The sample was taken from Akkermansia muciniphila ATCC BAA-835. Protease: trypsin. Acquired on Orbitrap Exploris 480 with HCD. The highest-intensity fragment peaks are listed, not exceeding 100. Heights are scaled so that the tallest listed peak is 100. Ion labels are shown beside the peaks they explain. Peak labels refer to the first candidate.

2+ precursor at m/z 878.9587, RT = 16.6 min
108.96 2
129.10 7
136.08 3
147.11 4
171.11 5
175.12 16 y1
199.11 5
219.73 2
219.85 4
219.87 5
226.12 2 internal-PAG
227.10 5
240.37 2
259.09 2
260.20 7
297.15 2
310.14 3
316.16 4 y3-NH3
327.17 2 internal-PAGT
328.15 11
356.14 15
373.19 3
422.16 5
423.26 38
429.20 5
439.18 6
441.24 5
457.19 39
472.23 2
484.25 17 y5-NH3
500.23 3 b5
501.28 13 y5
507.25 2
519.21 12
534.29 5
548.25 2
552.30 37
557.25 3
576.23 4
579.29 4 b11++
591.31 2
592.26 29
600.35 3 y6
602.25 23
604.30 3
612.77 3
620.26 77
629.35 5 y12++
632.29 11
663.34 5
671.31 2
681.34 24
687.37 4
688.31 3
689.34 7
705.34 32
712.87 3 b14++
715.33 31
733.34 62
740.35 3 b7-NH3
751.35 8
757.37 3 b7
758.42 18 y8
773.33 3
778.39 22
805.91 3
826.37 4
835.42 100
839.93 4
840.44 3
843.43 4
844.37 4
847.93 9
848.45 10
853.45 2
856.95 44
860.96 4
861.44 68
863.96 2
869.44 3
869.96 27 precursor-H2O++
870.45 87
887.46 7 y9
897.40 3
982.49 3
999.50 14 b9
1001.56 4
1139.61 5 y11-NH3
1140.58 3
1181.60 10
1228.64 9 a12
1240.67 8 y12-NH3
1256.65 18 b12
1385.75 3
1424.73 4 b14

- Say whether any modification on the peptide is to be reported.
  No, none to report.

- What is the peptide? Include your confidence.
  TGGFHTRIEASVPAGTR (confidence 99%)